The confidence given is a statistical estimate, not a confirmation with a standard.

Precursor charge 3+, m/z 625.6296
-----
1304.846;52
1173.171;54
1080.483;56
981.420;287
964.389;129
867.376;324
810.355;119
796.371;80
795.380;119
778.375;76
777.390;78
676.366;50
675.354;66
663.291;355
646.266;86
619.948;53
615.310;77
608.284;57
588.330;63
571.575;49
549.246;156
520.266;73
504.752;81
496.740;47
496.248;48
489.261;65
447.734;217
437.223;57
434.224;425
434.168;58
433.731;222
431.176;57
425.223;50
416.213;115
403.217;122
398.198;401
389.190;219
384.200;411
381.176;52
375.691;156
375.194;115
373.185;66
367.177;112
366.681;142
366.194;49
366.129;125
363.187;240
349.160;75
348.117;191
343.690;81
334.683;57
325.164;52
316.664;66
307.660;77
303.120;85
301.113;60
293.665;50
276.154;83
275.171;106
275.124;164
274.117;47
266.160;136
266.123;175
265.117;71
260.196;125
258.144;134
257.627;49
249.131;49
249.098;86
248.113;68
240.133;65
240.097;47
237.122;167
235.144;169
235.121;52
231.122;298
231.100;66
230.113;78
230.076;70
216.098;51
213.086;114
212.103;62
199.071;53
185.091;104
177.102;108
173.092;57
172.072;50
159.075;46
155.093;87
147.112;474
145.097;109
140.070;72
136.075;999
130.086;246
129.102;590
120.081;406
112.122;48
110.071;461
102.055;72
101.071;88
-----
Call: KHHQTYVNGFNDASEK (secure)
PTMs: none
Chemical formula: C81H119N25O27
Precursor error: -2.0 ppm
Matched intensity: 62%
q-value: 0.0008
Protein match: Superoxide dismutase (DASC09_019920, A0AAV5QJ74)
Annotation: 136.075 [Imm-Y]; 129.102 [y1-H2O]; 147.112 [y1]; 110.071 [Imm-H]; 434.224 [y4]; 120.081 [Imm-F]; 398.198 [b6^2+]; 663.291 [y6]; 867.376 [y8]; 981.420 [y9]; 130.086 [y1-NH3]; 363.187 [y3]; 389.190 [b6-H2O^2+]; 447.734 [b7^2+]; 266.123 [y5-H2O^2+]; 237.122 [internal TY-CO]; 275.124 [y5^2+]; 549.246 [y5]; 266.160 [b2]; 258.144 [y2-H2O]; 964.389 [y9-NH3]; 403.217 [b3]; 795.380 [b6]; 810.355 [y7]; 416.213 [y4-H2O]; 101.071 [Imm-Q]; 646.266 [y6-NH3]; 276.154 [y2]; 504.752 [b8^2+]; 230.113 [internal QT]; 307.660 [b5-H2O^2+]; 102.055 [Imm-E]; 265.117 [internal TY]; 230.076 [internal ND]; 316.664 [b5^2+]; 212.103 [internal QT-H2O]; 301.113 [internal NDA]; 173.092 [y3-H2O^2+]; 1080.483 [y10]; 619.948 [precursor-NH3^3+]; 172.072 [internal NG]; 257.627 [b4-NH3^2+]; 249.131 [b2-NH3]; 159.075 [internal AS]

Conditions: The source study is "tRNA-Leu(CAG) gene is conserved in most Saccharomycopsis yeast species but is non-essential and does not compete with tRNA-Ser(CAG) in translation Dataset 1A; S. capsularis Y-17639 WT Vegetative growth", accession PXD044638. The biological material was derived from Saccharomycopsis capsularis. Experimental condition: strain: NRRL Y-17639; genotype: wild type; material: cells; medium: YPD agar; time: vegetative growth, 3 days. Enzymatic digestion was performed using trypsin. The mass spectrometer used was Q Exactive, with HCD as the fragmentation method.